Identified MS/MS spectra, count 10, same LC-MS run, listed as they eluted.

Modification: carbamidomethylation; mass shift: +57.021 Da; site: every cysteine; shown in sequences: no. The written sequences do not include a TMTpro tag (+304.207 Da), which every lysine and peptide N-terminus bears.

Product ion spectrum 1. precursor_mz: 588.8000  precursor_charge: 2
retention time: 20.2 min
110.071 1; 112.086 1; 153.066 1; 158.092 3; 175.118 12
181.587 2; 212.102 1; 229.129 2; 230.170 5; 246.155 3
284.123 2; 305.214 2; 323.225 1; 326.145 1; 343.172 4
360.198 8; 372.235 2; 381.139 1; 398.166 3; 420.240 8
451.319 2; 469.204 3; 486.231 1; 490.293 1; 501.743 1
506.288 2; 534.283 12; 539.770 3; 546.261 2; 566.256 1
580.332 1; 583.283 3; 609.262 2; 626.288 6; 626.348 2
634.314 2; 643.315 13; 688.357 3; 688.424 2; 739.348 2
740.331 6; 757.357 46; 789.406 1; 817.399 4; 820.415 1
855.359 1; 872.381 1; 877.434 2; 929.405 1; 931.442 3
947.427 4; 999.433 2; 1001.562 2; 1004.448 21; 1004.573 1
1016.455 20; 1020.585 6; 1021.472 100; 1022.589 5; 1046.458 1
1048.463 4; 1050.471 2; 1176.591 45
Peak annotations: 175.118 (y1+ +R), 246.155 (y2+ +A), 360.198 (y3+ +N), 546.261 (y5+ +GE), 643.315 (y6+ +P), 757.357 (y7+ +N), 420.240 (b1+ +D), 534.283 (b2+ +N), 688.357 (b4+ +PG), 817.399 (b5+ +E), 931.442 (b6+ +N), 158.092 (y1-NH3+), 229.129 (y2-NH3+), 343.172 (y3-NH3+), 626.288 (y6-NH3+), 739.348 (y7-H2O+), 740.331 (y7-NH3+), 506.288 (a2+), 789.406 (a5+), 1176.591 (parent+), 284.123 (internal PGE), 398.166 (internal NPGE), 469.204 (internal PGENA), 112.086 (R-NH3 immonium), 305.214 (cleaved tag)
Sequence: DNPGENAR
Chance of being right: 99%
Modified residues: only the fixed ones; Formula: C41[13C]7H78N14[15N]2O18; Calculated mass: 1175.5856 Da; Share of listed intensity explained: 48%

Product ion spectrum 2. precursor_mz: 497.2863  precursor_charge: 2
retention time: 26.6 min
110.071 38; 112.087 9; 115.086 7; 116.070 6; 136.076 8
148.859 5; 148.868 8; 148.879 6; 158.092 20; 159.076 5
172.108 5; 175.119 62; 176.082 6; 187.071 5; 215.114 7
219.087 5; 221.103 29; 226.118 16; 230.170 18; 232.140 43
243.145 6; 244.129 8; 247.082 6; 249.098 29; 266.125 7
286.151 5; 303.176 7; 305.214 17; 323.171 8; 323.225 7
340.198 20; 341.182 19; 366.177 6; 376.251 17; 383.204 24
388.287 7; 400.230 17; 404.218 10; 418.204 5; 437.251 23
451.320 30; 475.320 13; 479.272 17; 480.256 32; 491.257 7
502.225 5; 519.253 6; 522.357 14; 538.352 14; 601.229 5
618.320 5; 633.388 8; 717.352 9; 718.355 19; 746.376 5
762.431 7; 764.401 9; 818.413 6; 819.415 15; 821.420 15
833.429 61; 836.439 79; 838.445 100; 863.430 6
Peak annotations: 175.119 (y1+ +R), 232.140 (y2+ +G), 418.204 (y4+ +GE), 519.253 (y5+ +T), 618.320 (y6+ +V), 376.251 (b1+ +A), 475.320 (b2+ +V), 633.388 (b4+ +TG), 762.431 (b5+ +E), 158.092 (y1-NH3+), 215.114 (y2-NH3+), 502.225 (y5-NH3+), 112.087 (R-NH3 immonium), 305.214 (cleaved tag)
Sequence: AVTGEGR
Chance of being right: 99%
Modified residues: only the fixed ones; Formula: C35[13C]7H73N11[15N]2O14; Calculated mass: 992.5575 Da; Share of listed intensity explained: 21%

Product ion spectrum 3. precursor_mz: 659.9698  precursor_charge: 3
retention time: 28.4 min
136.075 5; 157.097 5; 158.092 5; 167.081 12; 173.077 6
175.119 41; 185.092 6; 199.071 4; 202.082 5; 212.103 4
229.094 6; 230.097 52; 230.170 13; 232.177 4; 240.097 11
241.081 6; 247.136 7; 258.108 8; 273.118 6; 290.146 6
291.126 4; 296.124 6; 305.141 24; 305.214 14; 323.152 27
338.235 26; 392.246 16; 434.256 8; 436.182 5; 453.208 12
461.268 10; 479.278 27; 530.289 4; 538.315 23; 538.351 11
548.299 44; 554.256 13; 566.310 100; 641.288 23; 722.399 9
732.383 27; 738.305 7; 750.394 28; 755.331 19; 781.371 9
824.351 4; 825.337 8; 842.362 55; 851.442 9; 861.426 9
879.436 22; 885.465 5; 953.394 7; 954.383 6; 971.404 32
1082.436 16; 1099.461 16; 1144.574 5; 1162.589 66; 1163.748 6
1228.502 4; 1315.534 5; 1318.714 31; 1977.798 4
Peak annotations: 175.119 (y1+ +R), 290.146 (y2+ +D), 453.208 (y3+ +Y), 554.256 (y4+ +T), 641.288 (y5+ +S), 755.331 (y6+ +N), 842.362 (y7+ +S), 971.404 (y8+ +E), 1099.461 (y9+ +Q), 1228.502 (y10+ +E), 1315.534 (y11+ +S), 392.246 (b1+ +S), 479.278 (b2+ +S), 566.310 (b3+ +S), 750.394 (b5+ +PS), 879.436 (b6+ +E), 158.092 (y1-NH3+), 273.118 (y2-NH3+), 436.182 (y3-NH3+), 738.305 (y6-NH3+), 824.351 (y7-H2O+), 825.337 (y7-NH3+), 953.394 (y8-H2O+), 954.383 (y8-NH3+), 1082.436 (y9-NH3+), 461.268 (b2-H2O+), 548.299 (b3-H2O+), 732.383 (b5-H2O+), 861.426 (b6-H2O+), 538.315 (a3+), 722.399 (a5+), 851.442 (a6+), 157.097 (internal SP-CO), 167.081 (internal SP-H2O), 185.092 (internal SP), 202.082 (internal SN), 240.097 (internal EQ-H2O), 258.108 (internal EQ), 136.075 (Y immonium), 305.214 (cleaved tag)
Sequence: SSSPSEQESNSTYDR
Chance of being right: 99%
Modified residues: only the fixed ones; Formula: C73[13C]7H125N21[15N]2O35; Calculated mass: 1976.8884 Da; Share of listed intensity explained: 67%

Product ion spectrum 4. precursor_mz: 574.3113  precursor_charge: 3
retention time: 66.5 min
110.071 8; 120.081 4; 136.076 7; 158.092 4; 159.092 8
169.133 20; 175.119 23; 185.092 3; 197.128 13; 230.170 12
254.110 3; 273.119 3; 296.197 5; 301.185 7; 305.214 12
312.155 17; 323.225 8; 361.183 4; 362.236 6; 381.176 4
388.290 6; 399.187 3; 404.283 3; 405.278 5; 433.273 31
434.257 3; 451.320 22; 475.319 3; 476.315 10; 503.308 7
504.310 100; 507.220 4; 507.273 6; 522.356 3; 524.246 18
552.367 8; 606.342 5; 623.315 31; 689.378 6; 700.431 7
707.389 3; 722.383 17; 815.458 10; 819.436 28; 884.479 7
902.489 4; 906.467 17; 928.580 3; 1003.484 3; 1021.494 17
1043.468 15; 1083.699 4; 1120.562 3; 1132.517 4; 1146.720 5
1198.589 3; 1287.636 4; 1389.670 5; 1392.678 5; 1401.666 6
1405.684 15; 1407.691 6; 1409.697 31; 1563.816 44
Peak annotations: 175.119 (y1+ +R), 361.183 (y3+ +AD), 524.246 (y4+ +Y), 623.315 (y5+ +V), 722.383 (y6+ +V), 819.436 (y7+ +P), 906.467 (y8+ +S), 1021.494 (y9+ +D), 1120.562 (y10+ +V), 362.236 (b1+ +G), 433.273 (b2+ +A), 504.310 (b3+ +A), 700.431 (b5+ +PV), 815.458 (b6+ +D), 902.489 (b7+ +S), 158.092 (y1-NH3+), 273.119 (y2-NH3+), 507.220 (y4-NH3+), 1003.484 (y9-H2O+), 884.479 (b7-H2O+), 405.278 (a2+), 476.315 (a3+), 169.133 (internal PV-CO), 185.092 (internal SP), 197.128 (internal PV), 296.197 (internal PVV), 312.155 (internal PVD), 399.187 (internal PVDS), 136.076 (Y immonium), 305.214 (cleaved tag)
Sequence: GAAPVDSPVVYADR
Chance of being right: 99%
Modified residues: only the fixed ones; Formula: C70[13C]7H122N18[15N]2O24; Calculated mass: 1719.9116 Da; Share of listed intensity explained: 61%

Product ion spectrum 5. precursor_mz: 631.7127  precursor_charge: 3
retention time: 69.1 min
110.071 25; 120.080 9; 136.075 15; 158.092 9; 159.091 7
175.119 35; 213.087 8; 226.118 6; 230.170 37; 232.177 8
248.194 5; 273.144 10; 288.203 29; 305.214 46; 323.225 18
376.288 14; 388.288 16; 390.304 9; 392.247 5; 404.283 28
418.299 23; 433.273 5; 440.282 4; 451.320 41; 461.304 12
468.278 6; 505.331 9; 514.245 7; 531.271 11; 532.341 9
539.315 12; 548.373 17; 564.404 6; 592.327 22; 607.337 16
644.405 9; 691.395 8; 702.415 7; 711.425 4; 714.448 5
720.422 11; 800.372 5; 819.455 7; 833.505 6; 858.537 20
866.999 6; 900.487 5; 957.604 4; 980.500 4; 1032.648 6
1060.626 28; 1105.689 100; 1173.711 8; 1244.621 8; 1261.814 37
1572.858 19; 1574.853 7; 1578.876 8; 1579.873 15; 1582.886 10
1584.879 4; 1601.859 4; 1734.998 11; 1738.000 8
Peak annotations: 175.119 (y1+ +R), 531.271 (y4+ +PQM), 1060.626 (y6+ +PK), 1173.711 (y7+ +L), 392.247 (b1+ +S), 607.337 (b4+ +SGA), 720.422 (b5+ +L), 833.505 (b6+ +L), 158.092 (y1-NH3+), 514.245 (y4-NH3+), 702.415 (b5-H2O+), 305.214 (cleaved tag)
Sequence: SSGALLPKPQMR
Chance of being right: 99%
Modified residues: only the fixed ones; Formula: C71[13C]14H147N19[15N]4O22S; Calculated mass: 1892.1163 Da; Share of listed intensity explained: 21%

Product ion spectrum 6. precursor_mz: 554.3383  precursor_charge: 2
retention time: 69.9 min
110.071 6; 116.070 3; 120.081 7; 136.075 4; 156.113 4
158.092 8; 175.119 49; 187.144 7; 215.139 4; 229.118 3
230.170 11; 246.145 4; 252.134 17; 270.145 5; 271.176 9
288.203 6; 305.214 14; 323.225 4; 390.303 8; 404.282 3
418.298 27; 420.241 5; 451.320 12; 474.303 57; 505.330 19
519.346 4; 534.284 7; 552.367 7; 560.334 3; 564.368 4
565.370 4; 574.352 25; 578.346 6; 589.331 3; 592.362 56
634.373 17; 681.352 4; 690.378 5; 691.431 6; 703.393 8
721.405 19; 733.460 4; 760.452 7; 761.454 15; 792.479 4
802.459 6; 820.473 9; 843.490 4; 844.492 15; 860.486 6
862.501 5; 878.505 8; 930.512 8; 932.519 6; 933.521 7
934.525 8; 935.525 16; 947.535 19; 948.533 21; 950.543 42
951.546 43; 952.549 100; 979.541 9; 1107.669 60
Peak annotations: 175.119 (y1+ +R), 288.203 (y2+ +L), 474.303 (y4+ +SV), 589.331 (y5+ +D), 690.378 (y6+ +T), 418.298 (b1+ +L), 519.346 (b2+ +T), 634.373 (b3+ +D), 721.405 (b4+ +S), 820.473 (b5+ +V), 158.092 (y1-NH3+), 271.176 (y2-NH3+), 703.393 (b4-H2O+), 802.459 (b5-H2O+), 390.303 (a1+), 792.479 (a5+), 1107.669 (parent+), 305.214 (cleaved tag)
Sequence: LTDSVLR
Chance of being right: 99%
Modified residues: only the fixed ones; Formula: C42[13C]7H87N11[15N]2O15; Calculated mass: 1106.6620 Da; Share of listed intensity explained: 35%

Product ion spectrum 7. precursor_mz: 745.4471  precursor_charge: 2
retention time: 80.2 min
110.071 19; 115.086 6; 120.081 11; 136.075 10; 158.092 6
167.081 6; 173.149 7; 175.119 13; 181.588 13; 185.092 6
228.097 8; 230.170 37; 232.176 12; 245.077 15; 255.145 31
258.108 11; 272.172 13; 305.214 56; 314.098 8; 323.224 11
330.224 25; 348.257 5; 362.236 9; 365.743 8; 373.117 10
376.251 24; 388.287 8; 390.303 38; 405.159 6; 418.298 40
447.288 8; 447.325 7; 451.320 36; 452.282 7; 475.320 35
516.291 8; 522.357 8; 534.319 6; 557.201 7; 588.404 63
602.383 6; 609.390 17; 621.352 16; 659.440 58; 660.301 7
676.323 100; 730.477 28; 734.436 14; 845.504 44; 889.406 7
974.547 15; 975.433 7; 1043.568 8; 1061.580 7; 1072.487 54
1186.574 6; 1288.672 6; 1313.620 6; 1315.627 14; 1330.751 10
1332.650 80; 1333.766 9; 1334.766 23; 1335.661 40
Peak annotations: 451.320 (y1+ +K), 522.357 (y2+ +A), 609.390 (y3+ +S), 376.251 (b1+ +A), 447.288 (b2+ +A), 534.319 (b3+ +S), 621.352 (b4+ +S), 734.436 (b5+ +L), 348.257 (a1+), 120.081 (F immonium), 305.214 (cleaved tag)
Sequence: AASSLFSAK
Chance of being right: 90%
Modified residues: only the fixed ones; Formula: C55[13C]14H114N12[15N]4O19; Calculated mass: 1488.8797 Da; Share of listed intensity explained: 16%
Probable second peptide in the scan: LPSPDCPFPR/2 at m/z 745.39, with 175.119 (y1+), 272.172 (y2+), 516.291 (y4+), 602.383 (b3+), 676.323 (y5+), 975.433 (y8+), 1072.487 (y9+)

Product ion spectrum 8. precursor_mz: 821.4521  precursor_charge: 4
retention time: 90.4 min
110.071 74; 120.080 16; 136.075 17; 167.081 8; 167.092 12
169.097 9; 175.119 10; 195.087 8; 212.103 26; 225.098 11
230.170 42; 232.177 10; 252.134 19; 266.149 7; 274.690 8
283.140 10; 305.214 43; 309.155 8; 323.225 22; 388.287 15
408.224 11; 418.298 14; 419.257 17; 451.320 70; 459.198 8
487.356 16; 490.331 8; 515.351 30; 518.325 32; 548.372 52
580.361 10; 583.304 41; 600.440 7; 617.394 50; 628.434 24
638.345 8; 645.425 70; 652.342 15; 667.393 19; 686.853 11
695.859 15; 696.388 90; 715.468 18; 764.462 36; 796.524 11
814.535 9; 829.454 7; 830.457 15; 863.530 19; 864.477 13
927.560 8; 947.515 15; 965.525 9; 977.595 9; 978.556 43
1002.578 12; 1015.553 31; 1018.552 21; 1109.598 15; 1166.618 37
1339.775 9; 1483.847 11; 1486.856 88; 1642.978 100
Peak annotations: 451.320 (y1+ +K), 548.372 (y2+ +P), 274.690 (y2++), 645.425 (y3+ +P), 927.560 (y6+ +PAN), 583.304 (b2+ +YD), 696.388 (b3+ +I), 864.477 (b5+ +PA), 965.525 (b6+ +T), 947.515 (b6-H2O+), 1018.552 (b7-H2O+), 283.140 (internal PAN), 309.155 (internal PNP), 408.224 (internal PNPV), 136.075 (Y immonium), 305.214 (cleaved tag)
Sequence: YDIPATAATATSPTPNPVPSVPANPPK
Chance of being right: 90%
Modified residues: only the fixed ones; Formula: C136[13C]14H238N32[15N]4O45; Calculated mass: 3281.7793 Da; Share of listed intensity explained: 32%

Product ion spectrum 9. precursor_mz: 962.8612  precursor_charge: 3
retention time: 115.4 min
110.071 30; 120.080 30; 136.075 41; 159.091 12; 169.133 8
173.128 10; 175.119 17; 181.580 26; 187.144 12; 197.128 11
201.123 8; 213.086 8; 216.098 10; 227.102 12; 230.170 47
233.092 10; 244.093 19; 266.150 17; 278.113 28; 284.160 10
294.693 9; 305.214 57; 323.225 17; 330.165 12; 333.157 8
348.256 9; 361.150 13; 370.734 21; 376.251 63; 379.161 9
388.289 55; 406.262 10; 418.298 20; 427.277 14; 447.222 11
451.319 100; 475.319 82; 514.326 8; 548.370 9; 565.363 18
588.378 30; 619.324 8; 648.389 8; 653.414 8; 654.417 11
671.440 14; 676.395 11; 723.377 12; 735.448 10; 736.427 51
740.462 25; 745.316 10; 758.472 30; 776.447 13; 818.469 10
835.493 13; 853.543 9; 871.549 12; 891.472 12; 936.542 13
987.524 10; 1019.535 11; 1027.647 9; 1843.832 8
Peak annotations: 451.319 (y1+ +K), 588.378 (y2+ +H), 294.693 (y2++), 735.448 (y3+ +F), 376.251 (b1+ +A), 475.319 (b2+ +V), 671.440 (b4+ +PV), 758.472 (b5+ +S), 871.549 (b6+ +I), 1027.647 (b8+ +VG), 740.462 (b5-H2O+), 853.543 (b6-H2O+), 348.256 (a1+), 244.093 (internal DGA), 266.150 (internal PVS-H2O), 284.160 (internal PVS), 110.071 (H immonium), 120.080 (F immonium), 136.075 (Y immonium), 305.214 (cleaved tag)
Sequence: AVPVSIVGIFSYDGAQDQFHK
Chance of being right: 90%
Modified residues: only the fixed ones; Formula: C121[13C]14H206N28[15N]4O37; Calculated mass: 2885.5573 Da; Share of listed intensity explained: 48%

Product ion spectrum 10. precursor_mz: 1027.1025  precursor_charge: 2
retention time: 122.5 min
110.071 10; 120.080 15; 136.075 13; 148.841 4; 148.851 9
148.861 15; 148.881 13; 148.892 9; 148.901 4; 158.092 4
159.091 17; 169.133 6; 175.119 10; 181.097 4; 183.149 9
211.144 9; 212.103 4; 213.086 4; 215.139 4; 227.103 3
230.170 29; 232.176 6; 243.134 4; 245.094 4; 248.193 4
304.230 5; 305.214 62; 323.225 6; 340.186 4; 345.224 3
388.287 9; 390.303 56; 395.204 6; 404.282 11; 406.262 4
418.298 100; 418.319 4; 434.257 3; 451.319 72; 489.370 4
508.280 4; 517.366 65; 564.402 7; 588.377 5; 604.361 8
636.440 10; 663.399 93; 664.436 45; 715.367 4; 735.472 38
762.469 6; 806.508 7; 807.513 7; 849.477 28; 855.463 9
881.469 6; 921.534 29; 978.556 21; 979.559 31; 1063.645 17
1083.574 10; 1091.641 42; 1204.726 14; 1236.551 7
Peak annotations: 451.319 (y1+ +K), 663.399 (y3+ +PD), 849.477 (y4+ +W), 418.298 (b1+ +I), 517.366 (b2+ +V), 664.436 (b3+ +F), 735.472 (b4+ +A), 806.508 (b5+ +A), 921.534 (b6+ +D), 978.556 (b7+ +G), 1091.641 (b8+ +L), 1204.726 (b9+ +L), 390.303 (a1+), 489.370 (a2+), 636.440 (a3+), 1063.645 (a8+), 213.086 (internal PD), 120.080 (F immonium), 159.091 (W immonium), 305.214 (cleaved tag)
Sequence: IVFAADGLLWPDK
Chance of being right: 99%
Modified residues: only the fixed ones; Formula: C86[13C]14H155N17[15N]4O24; Calculated mass: 2052.1905 Da; Share of listed intensity explained: 69%

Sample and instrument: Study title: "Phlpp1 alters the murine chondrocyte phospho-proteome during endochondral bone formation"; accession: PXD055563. Biological source: Mus musculus. Sample conditions: material: chondrocytes; extract: total protein (unenriched); fraction: 06. Proteins were proteolysed with trypsin. The data come from Orbitrap Fusion Lumos.